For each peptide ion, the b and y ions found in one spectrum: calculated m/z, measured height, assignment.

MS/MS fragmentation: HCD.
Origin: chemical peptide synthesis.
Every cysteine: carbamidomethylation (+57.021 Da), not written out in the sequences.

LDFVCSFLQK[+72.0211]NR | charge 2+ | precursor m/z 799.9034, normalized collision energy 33
BEGIN PEAKS
175.119 | 1948 y1;
229.118 | 5161 b2;
289.162 | 1745 y2;
376.187 | 6611 b3;
475.255 | 669 b4;
489.278 | 2597 y3;
617.337 | 4621 y4;
635.286 | 636 b5;
730.421 | 5161 y5;
877.489 | 4663 y6;
964.521 | 9999 y7
END PEAKS

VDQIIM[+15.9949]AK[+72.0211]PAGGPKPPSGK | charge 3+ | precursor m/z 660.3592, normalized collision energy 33
BEGIN PEAKS
147.113 | 699 y1;
204.134 | 165 y2;
215.103 | 954 b2;
343.161 | 4218 b3;
355.713 | 88 y7^2;
384.224 | 118 y8^2;
388.219 | 392 y4;
412.735 | 291 y9^2;
456.245 | 843 b4;
485.272 | 3056 y5;
496.780 | 2551 y11^2;
569.329 | 157 b5;
596.838 | 1123 y12^2;
613.367 | 102 y6;
632.356 | 601 y13^2;
705.874 | 1776 y14^2;
710.420 | 453 y7;
762.416 | 1387 y15^2;
767.441 | 359 y8;
818.958 | 200 y16^2;
824.462 | 1256 y9;
895.500 | 579 y10;
940.501 | 125 y18^2;
992.552 | 9999 y11;
1192.668 | 540 y12;
1263.706 | 832 y13
END PEAKS

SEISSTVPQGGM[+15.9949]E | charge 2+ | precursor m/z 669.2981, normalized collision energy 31
BEGIN PEAKS
148.060 | 401 y1;
217.082 | 3198 b2;
295.096 | 534 y2;
330.166 | 1463 b3;
352.117 | 497 y3;
409.139 | 274 y4;
417.198 | 1733 b4;
504.230 | 351 b5;
537.197 | 517 y5;
605.278 | 325 b6;
634.250 | 9999 y6;
704.346 | 126 b7;
733.319 | 388 y7;
1043.500 | 98 b11;
1121.514 | 17 y11
END PEAKS

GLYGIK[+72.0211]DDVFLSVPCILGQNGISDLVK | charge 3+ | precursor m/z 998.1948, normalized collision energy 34
BEGIN PEAKS
147.113 | 2890 y1;
171.113 | 1268 b2;
246.181 | 1620 y2;
334.176 | 1154 b3;
359.265 | 1511 y3;
391.198 | 2328 b4;
474.292 | 1017 y4;
504.282 | 1399 b5;
561.324 | 3825 y5;
674.408 | 520 y6;
704.398 | 1300 b6;
731.430 | 2700 y7;
819.425 | 957 b7;
845.473 | 2776 y8;
934.452 | 1659 b8;
973.531 | 1054 y9;
1030.553 | 9999 y10;
1033.520 | 3125 b9;
1143.637 | 5986 y11;
1180.589 | 1926 b10;
1256.721 | 2479 y12;
1293.672 | 493 b11
END PEAKS